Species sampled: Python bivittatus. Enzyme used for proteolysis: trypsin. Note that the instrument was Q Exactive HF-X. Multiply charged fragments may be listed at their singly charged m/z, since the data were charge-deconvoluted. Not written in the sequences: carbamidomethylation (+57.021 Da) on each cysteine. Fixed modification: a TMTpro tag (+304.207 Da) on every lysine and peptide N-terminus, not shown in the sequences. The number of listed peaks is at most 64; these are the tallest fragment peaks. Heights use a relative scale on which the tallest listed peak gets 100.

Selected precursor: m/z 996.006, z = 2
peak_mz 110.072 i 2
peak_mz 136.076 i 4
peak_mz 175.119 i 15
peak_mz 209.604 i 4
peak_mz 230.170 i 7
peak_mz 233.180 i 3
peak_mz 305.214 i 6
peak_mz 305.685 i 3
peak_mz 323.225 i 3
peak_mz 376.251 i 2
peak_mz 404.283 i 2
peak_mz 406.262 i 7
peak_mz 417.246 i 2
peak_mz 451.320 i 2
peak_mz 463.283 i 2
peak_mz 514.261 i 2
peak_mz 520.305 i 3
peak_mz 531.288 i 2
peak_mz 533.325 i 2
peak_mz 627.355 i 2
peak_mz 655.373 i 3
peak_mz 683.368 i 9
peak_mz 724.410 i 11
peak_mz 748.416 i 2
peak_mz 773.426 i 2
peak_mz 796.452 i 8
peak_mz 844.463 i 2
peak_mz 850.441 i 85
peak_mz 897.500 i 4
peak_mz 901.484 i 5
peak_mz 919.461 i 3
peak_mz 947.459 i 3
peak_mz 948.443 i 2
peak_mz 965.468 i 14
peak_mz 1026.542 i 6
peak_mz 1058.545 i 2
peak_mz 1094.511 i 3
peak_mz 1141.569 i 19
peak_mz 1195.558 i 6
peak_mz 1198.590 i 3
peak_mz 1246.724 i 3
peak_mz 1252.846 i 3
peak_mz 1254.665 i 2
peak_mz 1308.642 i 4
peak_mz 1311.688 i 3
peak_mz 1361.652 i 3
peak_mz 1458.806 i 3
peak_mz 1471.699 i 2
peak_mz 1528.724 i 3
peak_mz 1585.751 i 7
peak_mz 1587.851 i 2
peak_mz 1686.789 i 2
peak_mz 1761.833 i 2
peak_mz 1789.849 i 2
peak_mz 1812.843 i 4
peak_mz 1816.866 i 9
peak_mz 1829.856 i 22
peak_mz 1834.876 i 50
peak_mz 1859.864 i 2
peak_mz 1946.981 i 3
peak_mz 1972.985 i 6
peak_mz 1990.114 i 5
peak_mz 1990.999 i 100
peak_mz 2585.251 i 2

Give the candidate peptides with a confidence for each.
TGGYLTEN[+0.9840]GYVNLER
Confidence in the match: 0.99

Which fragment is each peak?
136.076 -> imm(Y) | 175.119 -> y1+ | 305.214 -> cleaved tag | 406.262 -> b1+ | 417.246 -> y3+ | 463.283 -> b2+ | 514.261 -> y4-NH3+ | 520.305 -> b3+ | 531.288 -> y4+ | 655.373 -> a4+ | 683.368 -> b4+ | 796.452 -> b5+ | 850.441 -> y7+ | 897.500 -> b6+ | 947.459 -> y8-H2O+ | 948.443 -> y8-NH3+ | 965.468 -> y8+ | 1026.542 -> b7+ | 1094.511 -> y9+ | 1141.569 -> b8+ | 1195.558 -> y10+ | 1198.590 -> b9+ | 1308.642 -> y11+ | 1361.652 -> b10+ | 1471.699 -> y12+ | 1528.724 -> y13+ | 1585.751 -> y14+ | 1990.999 -> prec+